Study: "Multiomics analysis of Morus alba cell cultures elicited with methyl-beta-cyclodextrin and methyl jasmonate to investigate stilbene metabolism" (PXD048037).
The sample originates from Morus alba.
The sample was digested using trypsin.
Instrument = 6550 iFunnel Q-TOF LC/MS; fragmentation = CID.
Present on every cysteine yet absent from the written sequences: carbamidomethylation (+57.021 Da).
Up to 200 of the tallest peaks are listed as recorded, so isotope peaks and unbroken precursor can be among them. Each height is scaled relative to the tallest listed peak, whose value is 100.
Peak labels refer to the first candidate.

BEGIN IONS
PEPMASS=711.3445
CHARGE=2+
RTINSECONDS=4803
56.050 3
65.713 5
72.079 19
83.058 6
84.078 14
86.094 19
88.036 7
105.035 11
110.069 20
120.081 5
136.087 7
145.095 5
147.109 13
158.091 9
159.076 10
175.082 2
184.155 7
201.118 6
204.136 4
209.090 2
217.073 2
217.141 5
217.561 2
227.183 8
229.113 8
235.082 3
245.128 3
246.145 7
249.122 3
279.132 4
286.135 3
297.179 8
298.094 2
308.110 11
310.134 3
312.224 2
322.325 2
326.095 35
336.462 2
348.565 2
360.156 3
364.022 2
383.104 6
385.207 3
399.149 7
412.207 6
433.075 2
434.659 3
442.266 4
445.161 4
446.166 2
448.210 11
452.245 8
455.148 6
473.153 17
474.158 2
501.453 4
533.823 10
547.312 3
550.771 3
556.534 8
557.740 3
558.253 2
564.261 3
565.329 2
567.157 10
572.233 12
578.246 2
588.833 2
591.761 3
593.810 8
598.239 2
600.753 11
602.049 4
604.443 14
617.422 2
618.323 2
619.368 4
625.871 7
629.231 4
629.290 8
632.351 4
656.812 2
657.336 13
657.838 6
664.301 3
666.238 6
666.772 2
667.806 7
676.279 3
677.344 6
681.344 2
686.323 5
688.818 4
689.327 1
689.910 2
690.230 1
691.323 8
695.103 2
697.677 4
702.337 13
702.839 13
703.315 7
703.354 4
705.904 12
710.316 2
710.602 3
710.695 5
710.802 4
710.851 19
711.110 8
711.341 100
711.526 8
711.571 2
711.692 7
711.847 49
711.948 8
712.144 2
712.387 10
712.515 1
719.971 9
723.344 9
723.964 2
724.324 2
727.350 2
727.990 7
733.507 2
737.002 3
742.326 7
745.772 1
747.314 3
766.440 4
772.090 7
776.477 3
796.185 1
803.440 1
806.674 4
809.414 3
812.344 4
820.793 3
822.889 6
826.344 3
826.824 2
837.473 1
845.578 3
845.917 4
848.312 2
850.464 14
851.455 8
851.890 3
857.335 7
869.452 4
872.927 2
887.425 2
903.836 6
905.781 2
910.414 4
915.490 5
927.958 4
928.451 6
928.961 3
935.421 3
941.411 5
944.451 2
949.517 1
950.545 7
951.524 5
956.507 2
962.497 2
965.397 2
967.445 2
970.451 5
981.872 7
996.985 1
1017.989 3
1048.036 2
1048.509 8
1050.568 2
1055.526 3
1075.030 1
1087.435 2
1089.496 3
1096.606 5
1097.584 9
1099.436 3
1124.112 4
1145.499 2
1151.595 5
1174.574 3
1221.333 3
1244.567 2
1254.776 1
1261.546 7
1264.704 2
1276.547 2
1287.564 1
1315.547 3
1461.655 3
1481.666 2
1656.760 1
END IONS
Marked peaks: 204.136 (y2 +GK), 452.245 (y4 +FT), 565.329 (y5 +I), 850.464 (y8 +GID), 1096.606 (y10 +FV), 326.095 (b2 +[Formyl]-CH), 473.153 (b3 +F), 572.233 (b4 +V), 742.326 (b6 +GI), 970.451 (b8 +DI), 455.148 (b3-18), 724.324 (b6-18), 629.290 (b11-18^2), 298.094 (a2), 445.161 (a3), 702.337 (p-18^2), 385.207 (VGID internal), 72.079 (imm. V), 86.094 (imm. L/I), 110.069 (imm. H), 120.081 (imm. F), 446.166 (a3 iso1), 474.158 (b3 iso1), 702.839 (p-18^2 iso1)
Leading candidate: [Formyl]-CHFVGIDIFTGK (confidence 0.85)
Mods: formylation on the N-terminus
Precursor mass error: -4.6 ppm
Cleavages seen: 7 of 11
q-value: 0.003
From protein: Eukaryotic translation initiation factor 5A (L484_015229, W9S2P4)
Residues: 59-70
Precursor neutral mass: 1420.674 Da